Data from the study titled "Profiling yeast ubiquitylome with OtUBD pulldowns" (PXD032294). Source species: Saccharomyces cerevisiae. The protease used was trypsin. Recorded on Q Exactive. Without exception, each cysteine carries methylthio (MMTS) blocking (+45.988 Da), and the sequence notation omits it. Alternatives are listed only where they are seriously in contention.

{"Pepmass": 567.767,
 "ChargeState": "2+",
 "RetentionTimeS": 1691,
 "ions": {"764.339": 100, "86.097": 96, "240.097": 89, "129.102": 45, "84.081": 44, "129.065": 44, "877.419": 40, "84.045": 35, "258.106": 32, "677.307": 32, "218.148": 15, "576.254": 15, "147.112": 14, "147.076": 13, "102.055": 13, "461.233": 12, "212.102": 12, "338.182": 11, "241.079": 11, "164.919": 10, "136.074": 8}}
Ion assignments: 84.045 is immonium E-H2O | 84.081 is immonium K-NH3 | 86.097 is immonium L/I | 102.055 is a1 | 129.102 is y1-H2O | 147.112 is y1 | 218.148 is y2 | 240.097 is b2-H2O | 241.079 is b2-NH3 | 258.106 is b2 | 461.233 is y4 | 576.254 is y5 | 677.307 is y6 | 764.339 is y7 | 877.419 is y8
Shortlist:
- EQISTDNEAK	99%
Modified residues: none
Calculated monoisotopic mass: 1133.5200 Da
Matched intensity: 86%
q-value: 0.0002
Protein: Inner nuclear membrane protein HEH2 (HEH2, Q03281)
Organism: Saccharomyces cerevisiae